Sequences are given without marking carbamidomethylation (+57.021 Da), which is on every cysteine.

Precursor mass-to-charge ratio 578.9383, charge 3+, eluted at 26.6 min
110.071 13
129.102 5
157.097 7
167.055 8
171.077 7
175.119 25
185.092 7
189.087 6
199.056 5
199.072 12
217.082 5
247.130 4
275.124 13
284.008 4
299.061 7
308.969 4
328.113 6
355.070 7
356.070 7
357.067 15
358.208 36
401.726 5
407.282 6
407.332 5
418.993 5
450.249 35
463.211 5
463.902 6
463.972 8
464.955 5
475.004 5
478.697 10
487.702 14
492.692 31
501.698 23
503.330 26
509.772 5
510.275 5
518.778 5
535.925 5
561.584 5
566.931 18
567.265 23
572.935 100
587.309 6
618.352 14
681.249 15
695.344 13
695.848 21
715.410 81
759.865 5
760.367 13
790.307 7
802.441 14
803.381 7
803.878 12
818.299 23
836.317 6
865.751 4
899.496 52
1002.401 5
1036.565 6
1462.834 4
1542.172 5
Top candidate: ESESEHHPSPDSIKR (prob. 99%)
Mods: none
Elemental formula: C71H111N23O28
Monoisotopic mass: 1733.7969 Da
Precursor error: -2.2 ppm
Taxon: Homo sapiens
Fragment annotation:
175.119 → y1
503.330 → y4
618.352 → y5
715.410 → y6
358.208 → y6^2
802.441 → y7
401.726 → y7^2
899.496 → y8
450.249 → y8^2
1036.565 → y9
518.778 → y9^2
587.309 → y10^2
695.344 → y12^2
463.902 → y12^3
759.865 → y13^2
803.381 → y14^2
535.925 → y14^3
217.082 → b2
836.317 → b7
509.772 → y9-H2O^2
510.275 → y9-NH3^2
199.072 → b2-H2O
328.113 → b3-H2O
681.249 → b6-H2O
818.299 → b7-H2O
1002.401 → b9-H2O
501.698 → b9-H2O^2
189.087 → a2
572.935 → p-H2O^3
157.097 → int. PS-CO
185.092 → int. PS
247.130 → int. HH-CO
275.124 → int. HH
110.071 → immonium H
695.848 → y12^2 iso1
803.878 → y14^2 iso1

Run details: Species sampled: Homo sapiens. Proteolysis was carried out with trypsin. Peptides were fragmented with HCD.